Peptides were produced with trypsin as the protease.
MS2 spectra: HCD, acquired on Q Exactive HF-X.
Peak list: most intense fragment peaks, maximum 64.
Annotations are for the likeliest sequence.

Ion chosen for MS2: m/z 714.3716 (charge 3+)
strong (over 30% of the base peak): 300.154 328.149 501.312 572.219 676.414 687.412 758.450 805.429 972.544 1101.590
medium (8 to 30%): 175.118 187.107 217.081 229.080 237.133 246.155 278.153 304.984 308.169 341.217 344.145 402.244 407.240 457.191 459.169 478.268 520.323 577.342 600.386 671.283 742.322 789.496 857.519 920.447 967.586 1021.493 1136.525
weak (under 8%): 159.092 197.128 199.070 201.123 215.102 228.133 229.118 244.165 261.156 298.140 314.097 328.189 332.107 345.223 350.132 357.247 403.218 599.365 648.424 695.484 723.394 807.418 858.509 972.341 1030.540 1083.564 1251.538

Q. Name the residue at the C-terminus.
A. Residue: lysine (K).

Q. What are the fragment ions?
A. 805.429 [y7] | 676.414 [b7] | 577.342 [b6] | 341.217 [AVIG internal] | 308.169 [b3] | 478.268 [y4] | 789.496 [b8] | 1021.493 [y9] | 407.240 [b4] | 237.133 [b2] | 520.323 [b5] | 278.153 [y2] | 920.447 [y8] | 1136.525 [y10] | 1251.538 [y11] | 332.107 [TDD internal] | 403.218 [y7++] | 314.097 [TDD-H2O internal]

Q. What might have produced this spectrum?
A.
#1 VHAVIGVLTDDTDPMVTVMK, probability 0.99

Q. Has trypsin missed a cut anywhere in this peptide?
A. Count: 0.

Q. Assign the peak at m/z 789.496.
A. mz=789.496; ion=b8; description=the first 8 residues (VHAVIGVL), charge 1+

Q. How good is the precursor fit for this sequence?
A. That is an error of +1.0 ppm, since the calculated m/z is 714.3709.